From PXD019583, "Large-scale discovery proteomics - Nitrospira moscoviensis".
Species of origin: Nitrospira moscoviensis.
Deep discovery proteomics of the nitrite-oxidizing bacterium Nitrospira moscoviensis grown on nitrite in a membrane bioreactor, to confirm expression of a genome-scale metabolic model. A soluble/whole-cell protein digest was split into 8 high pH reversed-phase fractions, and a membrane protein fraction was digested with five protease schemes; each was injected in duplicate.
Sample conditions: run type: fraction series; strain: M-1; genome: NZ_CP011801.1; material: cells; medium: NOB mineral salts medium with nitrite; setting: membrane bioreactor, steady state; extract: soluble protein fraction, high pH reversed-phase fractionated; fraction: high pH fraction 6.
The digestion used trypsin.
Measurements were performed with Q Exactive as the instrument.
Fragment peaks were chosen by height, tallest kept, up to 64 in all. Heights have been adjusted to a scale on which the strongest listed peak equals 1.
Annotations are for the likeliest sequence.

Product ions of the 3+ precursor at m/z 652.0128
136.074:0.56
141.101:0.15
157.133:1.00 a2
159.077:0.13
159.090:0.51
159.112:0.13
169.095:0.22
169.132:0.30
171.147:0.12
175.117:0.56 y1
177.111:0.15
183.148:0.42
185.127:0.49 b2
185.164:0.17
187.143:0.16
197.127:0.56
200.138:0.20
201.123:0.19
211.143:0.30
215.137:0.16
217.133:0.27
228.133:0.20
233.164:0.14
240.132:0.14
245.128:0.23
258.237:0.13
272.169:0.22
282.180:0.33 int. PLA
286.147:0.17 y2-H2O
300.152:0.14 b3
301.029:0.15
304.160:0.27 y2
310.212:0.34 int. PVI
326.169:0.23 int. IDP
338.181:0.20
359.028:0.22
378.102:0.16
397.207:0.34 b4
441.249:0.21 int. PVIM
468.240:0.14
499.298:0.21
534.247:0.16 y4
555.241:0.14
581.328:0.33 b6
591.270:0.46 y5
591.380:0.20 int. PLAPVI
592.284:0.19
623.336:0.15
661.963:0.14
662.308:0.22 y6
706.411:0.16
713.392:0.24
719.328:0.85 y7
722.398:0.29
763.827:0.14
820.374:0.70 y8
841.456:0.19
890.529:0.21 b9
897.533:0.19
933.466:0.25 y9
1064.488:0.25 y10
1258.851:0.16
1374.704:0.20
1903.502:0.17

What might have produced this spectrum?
{"AIDPLAPVIMLTGAGTEER": "confident"}

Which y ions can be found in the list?
y1, y2, y4, y5, y6, y7, y8, y9 and y10.

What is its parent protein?
Two-component response regulator (NITMOv2_3264, A0A0K2GFM9), residues 70 to 88.

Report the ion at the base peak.
m/z 157.133 = a2; the first 2 residues (AI), charge 1+, minus CO.